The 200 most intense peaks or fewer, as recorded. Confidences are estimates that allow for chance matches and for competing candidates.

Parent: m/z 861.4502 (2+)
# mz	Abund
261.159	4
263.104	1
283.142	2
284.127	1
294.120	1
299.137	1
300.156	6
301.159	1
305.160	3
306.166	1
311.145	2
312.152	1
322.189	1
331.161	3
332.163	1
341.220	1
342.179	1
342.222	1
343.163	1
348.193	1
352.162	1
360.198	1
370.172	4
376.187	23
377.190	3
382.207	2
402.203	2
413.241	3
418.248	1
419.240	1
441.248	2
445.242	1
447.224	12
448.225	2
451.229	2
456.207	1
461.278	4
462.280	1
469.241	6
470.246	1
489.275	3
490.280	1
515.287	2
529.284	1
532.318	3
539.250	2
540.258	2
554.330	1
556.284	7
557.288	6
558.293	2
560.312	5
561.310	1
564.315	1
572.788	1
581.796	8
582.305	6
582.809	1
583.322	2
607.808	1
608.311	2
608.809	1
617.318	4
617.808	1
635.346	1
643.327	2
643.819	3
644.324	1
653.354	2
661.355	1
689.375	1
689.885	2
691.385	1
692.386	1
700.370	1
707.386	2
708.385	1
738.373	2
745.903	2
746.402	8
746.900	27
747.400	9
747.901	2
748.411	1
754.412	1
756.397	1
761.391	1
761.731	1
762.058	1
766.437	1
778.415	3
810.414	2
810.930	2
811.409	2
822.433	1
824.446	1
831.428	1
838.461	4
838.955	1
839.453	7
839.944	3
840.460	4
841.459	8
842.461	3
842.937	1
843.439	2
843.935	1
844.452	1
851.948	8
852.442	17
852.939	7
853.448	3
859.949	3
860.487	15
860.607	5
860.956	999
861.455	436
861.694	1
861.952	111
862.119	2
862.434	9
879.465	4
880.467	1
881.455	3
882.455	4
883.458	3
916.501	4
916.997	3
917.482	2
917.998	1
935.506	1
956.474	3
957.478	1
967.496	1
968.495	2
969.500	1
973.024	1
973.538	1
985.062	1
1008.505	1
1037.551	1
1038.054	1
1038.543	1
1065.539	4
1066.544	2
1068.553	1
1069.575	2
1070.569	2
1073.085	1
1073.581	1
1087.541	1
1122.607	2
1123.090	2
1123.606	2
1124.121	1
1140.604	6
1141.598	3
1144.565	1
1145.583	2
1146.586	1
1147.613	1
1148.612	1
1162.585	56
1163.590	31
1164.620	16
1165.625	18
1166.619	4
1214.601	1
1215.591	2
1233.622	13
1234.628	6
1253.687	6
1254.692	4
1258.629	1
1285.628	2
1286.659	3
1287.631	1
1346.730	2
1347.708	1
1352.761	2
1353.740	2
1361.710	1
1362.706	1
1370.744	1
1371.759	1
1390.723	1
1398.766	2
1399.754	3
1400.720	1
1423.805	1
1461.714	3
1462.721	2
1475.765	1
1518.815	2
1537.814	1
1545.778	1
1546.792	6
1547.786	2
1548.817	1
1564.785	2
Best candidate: LFDIAPGETAFSLNAR
Confidence: firm
Other contenders: none close
Modified residues: none
Formula: C78H120N20O24
Theoretical neutral mass: 1720.8784 Da
Share of listed intensity explained: 37%
Bonds covered: 11 of 15
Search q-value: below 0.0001
Matched peaks:
| m/z | ion |
|---|---|
| 360.198 | y3 |
| 707.386 | y6 |
| 778.415 | y7 |
| 879.465 | y8 |
| 1008.505 | y9 |
| 1065.539 | y10 |
| 581.796 | y11++ |
| 1233.622 | y12 |
| 617.318 | y12++ |
| 1346.730 | y13 |
| 1461.714 | y14 |
| 261.159 | b2 |
| 376.187 | b3 |
| 489.275 | b4 |
| 560.312 | b5 |
| 843.439 | b8 |
| 1162.585 | b11 |
| 689.375 | y6-H2O |
| 761.391 | y7-NH3 |
| 1145.583 | y11-NH3 |
| 572.788 | y11-H2O++ |
| 1215.591 | y12-H2O |
| 608.311 | y12-H2O++ |
| 1144.565 | b11-H2O |
| 348.193 | a3 |
| 461.278 | a4 |
| 532.318 | a5 |
| 852.442 | parent-H2O++ |
| 861.455 | parent++ |
| 284.127 | internal PGE |
| 300.156 | internal DIA |
| 447.224 | internal FDIA |
| 456.207 | internal PGETA |
| 301.159 | internal DIA M+1 |
| 377.190 | b3 M+1 |
| 448.225 | internal FDIA M+1 |
| 462.280 | a4 M+1 |
| 490.280 | b4 M+1 |
| 608.809 | y12-H2O++ M+1 |
| 708.385 | y6 M+1 |
| 852.939 | parent-H2O++ M+1 |
| 861.952 | parent++ M+1 |
| 880.467 | y8 M+1 |
| 1066.544 | y10 M+1 |
| 1146.586 | y11-NH3 M+1 |
| 1163.590 | b11 M+1 |
| 1234.628 | y12 M+1 |
| 1462.721 | y14 M+1 |
Probable co-eluting peptide: SPGGAVIAIDPWLSNPK [z=2] - b4 299.137, b5 370.172, y4 445.242, b6 469.241, y7 841.459, y9 1069.575, y10 1140.604, y11 1253.687, y12 1352.761, y13 1423.805

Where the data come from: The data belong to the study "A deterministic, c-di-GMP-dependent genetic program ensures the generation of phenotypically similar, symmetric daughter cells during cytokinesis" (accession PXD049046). Sample from Myxococcus xanthus. Protease for the digest: trypsin. For these measurements the instrument was Orbitrap Exploris 480 and fragmentation was done by HCD.